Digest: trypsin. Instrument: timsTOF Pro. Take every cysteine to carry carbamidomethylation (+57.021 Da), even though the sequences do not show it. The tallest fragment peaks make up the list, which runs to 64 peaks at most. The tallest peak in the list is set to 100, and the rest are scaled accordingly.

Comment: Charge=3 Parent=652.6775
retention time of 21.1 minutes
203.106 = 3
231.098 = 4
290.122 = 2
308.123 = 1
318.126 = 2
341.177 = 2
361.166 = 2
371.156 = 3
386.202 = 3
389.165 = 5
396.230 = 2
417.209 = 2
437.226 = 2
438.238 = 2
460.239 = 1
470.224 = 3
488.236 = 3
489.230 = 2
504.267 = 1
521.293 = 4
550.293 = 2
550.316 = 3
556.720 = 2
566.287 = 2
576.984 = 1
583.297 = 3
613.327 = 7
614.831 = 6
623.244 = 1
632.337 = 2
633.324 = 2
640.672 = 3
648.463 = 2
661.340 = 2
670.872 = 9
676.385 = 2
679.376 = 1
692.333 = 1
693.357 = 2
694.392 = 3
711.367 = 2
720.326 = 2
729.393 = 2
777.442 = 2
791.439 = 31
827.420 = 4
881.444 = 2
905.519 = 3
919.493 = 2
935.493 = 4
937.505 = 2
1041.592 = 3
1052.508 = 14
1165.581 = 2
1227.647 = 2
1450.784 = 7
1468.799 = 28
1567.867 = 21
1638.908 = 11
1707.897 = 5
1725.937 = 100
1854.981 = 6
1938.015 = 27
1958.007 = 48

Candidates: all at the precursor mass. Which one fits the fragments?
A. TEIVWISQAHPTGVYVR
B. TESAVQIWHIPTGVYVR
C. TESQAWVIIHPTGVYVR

Option: B; peptide: TESAVQIWHIPTGVYVR.

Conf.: high, 90%
Ions assigned:
mz,ion
694.392,y6+
791.439,y7+
396.230,y7++
1041.592,y9+
521.293,y9++
1227.647,y10+
670.872,y11++
1468.799,y12+
1567.867,y13+
1638.908,y14+
1725.937,y15+
1854.981,y16+
231.098,b2+
318.126,b3+
389.165,b4+
488.236,b5+
1052.508,b9+
1165.581,b10+
583.297,b10++
676.385,y6-H2O+
1450.784,y12-H2O+
919.493,y16-NH3++
371.156,b4-H2O+
470.224,b5-H2O+
711.367,b7-H2O+
203.106,a2+
460.239,a5+
386.202,SAVQ internal
437.226,IWH internal